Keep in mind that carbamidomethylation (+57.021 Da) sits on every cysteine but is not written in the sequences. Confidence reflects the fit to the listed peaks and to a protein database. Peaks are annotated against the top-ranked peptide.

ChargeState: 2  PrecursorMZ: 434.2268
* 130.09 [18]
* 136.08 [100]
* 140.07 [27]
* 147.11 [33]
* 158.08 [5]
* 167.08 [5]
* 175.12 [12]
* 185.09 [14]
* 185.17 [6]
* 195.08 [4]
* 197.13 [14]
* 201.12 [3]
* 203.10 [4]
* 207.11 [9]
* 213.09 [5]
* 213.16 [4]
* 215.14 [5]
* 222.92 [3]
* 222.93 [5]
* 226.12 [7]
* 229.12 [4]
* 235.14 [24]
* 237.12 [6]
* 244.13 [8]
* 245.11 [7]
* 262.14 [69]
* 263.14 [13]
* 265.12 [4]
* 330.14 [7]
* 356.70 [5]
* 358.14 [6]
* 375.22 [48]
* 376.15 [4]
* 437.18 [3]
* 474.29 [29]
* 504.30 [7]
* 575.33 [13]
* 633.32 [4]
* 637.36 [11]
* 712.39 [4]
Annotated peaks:
- 130.09: y1-NH3
- 136.08: Imm-Y
- 147.11: y1
- 185.17: int(VI-CO)
- 201.12: int(ID-CO)
- 203.10: a2
- 213.09: b2-H2O
- 213.16: int(VI)
- 229.12: int(ID)
- 235.14: int(YV-CO)
- 237.12: int(TY-CO)
- 244.13: y2-H2O
- 245.11: y2-NH3
- 262.14: y2
- 263.14: int(YV)
- 265.12: int(TY)
- 375.22: y3
- 376.15: b3-H2O
- 474.29: y4
- 637.36: y5
Top hit: ETYVIDK
How sure: 99%
Theoretical neutral mass: 866.4385 Da; Mass error: +0.6 ppm; Intensity explained: 71%; Bond coverage: 5 of 6; From protein: Peroxiredoxin Q, chloroplastic (KK1_004085, A0A151SSQ1); Protein positions: 179-185; Organism: Cajanus cajan; Residues the ladder does not order: E1-T2

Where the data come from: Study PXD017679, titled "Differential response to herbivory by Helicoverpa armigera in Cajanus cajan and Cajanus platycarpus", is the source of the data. Source species: Cajanus cajan. Sample details: material: leaf. For digestion, trypsin was used. Spectra from Q Exactive HF.